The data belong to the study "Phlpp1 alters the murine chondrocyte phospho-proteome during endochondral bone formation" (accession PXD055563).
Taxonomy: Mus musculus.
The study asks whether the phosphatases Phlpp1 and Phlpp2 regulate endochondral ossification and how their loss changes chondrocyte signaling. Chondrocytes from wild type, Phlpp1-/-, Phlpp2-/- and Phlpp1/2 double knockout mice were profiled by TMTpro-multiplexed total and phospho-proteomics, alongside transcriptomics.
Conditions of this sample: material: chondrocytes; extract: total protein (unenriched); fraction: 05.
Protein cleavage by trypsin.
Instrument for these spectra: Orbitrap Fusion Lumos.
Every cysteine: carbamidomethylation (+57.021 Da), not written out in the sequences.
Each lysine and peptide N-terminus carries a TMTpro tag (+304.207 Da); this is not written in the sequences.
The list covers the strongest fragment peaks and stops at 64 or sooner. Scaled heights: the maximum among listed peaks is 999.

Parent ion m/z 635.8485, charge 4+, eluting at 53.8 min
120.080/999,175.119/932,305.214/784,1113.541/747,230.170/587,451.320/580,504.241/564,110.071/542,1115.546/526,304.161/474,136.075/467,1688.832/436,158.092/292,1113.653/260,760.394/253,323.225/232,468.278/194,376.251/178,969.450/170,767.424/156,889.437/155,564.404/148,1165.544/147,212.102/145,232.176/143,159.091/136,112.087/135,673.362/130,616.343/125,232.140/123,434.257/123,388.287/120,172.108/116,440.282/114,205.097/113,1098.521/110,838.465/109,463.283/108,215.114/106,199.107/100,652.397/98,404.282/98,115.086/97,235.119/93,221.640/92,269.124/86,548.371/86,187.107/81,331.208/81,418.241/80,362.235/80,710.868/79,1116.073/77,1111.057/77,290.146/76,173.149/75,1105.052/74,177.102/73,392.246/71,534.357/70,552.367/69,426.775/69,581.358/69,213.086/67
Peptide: KDVGRPNFEESGPTSVGR
How sure: 99%
Could also be: none
Chemical formula: C97[13C]14H180N28[15N]4O35 | Calculated mass: 2539.3640 Da | Share of listed intensity explained: 35% | Cleavages seen: 10 of 17 | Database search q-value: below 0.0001 | Protein's organism: Mus musculus | Neutral mass: 2539.365 Da
Fragment ions:
  112.09 imm. R-NH3
  120.08 imm. F
  158.09 y1-NH3
  175.12 y1
  215.11 y2-NH3
  232.14 y2
  305.21 cleaved tag
  331.21 y3
  418.24 y4
  426.78 b2++
  616.34 y6
  673.36 y7
  760.39 y8
  889.44 y9
  1165.54 y11
  1688.83 y16